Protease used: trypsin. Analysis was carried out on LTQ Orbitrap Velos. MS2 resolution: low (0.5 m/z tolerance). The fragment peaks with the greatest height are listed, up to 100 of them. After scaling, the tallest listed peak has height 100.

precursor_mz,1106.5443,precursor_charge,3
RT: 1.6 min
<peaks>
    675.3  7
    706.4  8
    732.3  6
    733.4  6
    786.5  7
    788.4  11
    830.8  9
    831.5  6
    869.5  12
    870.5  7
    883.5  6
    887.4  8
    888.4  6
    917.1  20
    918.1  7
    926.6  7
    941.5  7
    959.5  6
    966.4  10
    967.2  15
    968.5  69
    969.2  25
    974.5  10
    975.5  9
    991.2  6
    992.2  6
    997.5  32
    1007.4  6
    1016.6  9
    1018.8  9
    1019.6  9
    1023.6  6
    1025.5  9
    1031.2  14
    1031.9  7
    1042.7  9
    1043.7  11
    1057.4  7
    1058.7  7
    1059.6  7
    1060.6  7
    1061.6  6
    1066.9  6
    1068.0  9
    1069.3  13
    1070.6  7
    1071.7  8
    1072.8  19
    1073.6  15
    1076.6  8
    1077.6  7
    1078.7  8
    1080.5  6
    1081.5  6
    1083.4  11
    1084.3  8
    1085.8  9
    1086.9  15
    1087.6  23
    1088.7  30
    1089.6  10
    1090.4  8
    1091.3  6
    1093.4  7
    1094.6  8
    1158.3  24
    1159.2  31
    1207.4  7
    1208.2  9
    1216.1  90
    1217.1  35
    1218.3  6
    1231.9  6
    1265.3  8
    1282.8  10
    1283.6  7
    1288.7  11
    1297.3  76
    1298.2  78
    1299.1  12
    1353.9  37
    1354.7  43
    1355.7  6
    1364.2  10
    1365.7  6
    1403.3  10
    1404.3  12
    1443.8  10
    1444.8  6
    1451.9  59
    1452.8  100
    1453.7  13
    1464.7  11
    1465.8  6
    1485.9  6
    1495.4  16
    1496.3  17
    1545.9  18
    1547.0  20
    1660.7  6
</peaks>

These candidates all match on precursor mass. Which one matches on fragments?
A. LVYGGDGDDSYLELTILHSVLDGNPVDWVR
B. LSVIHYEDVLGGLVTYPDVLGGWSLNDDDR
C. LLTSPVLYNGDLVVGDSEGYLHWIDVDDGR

Best fit: C
Looking at matched b and y ions, we get 6 for A, 4 for B and 19 for C.

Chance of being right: 90%
Lower-ranked matches: LLTSPVLYNGDLVVGDSEGYLHWINVDDGR as its M+1 isotope (prob. 10%)
Fragment annotation under the best match: 967.2 y17 2+, 1016.6 y18 2+, 1159.2 y21 2+, 1216.1 y22 2+, 1297.3 y23 2+, 1353.9 y24 2+, 1451.9 y26 2+, 968.5 y26 3+, 997.5 y27 3+, 887.4 b8, 1058.7 b10, 1265.3 b23 2+, 1288.7 y23-H2O 2+, 706.4 b7-H2O, 869.5 b8-H2O, 870.5 b8-H2O M+1